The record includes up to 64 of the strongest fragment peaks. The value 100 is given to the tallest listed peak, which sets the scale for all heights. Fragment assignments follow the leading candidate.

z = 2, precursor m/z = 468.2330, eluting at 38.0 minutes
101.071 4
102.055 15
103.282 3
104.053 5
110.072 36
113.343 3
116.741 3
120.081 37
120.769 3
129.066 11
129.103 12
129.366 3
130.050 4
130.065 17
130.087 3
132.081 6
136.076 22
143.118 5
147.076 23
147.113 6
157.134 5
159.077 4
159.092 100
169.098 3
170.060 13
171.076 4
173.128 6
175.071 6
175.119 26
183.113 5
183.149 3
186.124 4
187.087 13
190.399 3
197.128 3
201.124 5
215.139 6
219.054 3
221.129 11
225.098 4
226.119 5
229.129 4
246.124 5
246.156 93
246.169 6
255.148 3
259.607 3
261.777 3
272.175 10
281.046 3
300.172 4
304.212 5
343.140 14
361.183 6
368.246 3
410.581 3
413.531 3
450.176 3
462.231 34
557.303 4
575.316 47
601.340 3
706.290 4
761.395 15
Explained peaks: 175.119 is y1 | 246.156 is y2 | 361.183 is y3 | 462.231 is y4 | 575.316 is y5 | 761.395 is y6 | 175.071 is b2 | 229.129 is y2-NH3 | 557.303 is y5-H2O | 343.140 is b3-H2O | 147.076 is a2 | 197.128 is int LT-H2O | 215.139 is int LT | 272.175 is int WL-CO | 300.172 is int WL | 159.092 is immonium W
ID: SSWLTDAR, probability 99%
Modified residues: none; Explained intensity: 54%; Cleavages seen: 6 of 7; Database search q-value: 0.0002; Source protein: Ras-related protein Rab-14 (RAB14, P61106); Position in protein: 103-110; Organism: Homo sapiens

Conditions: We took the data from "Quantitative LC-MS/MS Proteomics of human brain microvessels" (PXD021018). Organism(s): Homo sapiens. Experimental condition: material: brain microvessels; extract: tryptic peptides (FASP). Digestion was done with trypsin. The instrument was Q Exactive HF, and the fragmentation method was HCD.